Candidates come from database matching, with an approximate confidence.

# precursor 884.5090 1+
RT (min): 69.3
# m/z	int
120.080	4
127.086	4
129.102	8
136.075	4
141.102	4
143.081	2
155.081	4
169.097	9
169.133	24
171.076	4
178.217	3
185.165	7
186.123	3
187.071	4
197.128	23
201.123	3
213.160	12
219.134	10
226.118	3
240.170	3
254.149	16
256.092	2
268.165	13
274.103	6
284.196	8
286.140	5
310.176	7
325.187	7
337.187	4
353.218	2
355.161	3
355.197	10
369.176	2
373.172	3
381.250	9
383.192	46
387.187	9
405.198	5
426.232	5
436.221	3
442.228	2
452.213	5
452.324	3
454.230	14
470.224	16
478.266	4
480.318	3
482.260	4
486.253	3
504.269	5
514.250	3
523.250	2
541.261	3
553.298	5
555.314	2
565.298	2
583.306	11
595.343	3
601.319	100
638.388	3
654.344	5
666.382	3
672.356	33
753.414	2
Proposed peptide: VIAPVGESL
Estimated confidence: firm
PTMs: none; Calculated monoisotopic mass: 883.5015 Da; Share of listed intensity explained: 76%; Backbone bonds with an ion: 6 of 8; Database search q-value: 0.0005; From protein: DnaJ homolog subfamily C member 15 (DNAJC15, Q9Y5T4); Taxon: Homo sapiens
Peak identities: y2 = 219.134, y4 = 405.198, y5 = 504.269, y6 = 601.319, y7 = 672.356, b2 = 213.160, b3 = 284.196, b4 = 381.250, b5 = 480.318, b7 = 666.382, b8 = 753.414, y2-H2O = 201.123, y4-H2O = 387.187, y5-H2O = 486.253, y6-H2O = 583.306, y7-H2O = 654.344, a2 = 185.165, a5 = 452.324, a7 = 638.388, int(AP-CO) = 141.102, int(AP) = 169.097, int(PV-CO) = 169.133, int(GE) = 187.071, int(PV) = 197.128, int(PVG) = 254.149, int(GES-H2O) = 256.092, int(APV) = 268.165, int(GES) = 274.103, int(VGE) = 286.140, int(APVG) = 325.187, int(VGES) = 373.172, int(PVGE) = 383.192, int(PVGES) = 470.224

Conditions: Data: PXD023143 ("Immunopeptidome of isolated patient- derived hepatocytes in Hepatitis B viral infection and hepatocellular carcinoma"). The material is from Homo sapiens. Sample conditions: extract: HLA-I bound peptides (immunoprecipitation). Protease treatment was omitted before the peptides were measured. The peptide ions were fragmented by HCD; the mass spectrometer was Orbitrap Fusion Lumos.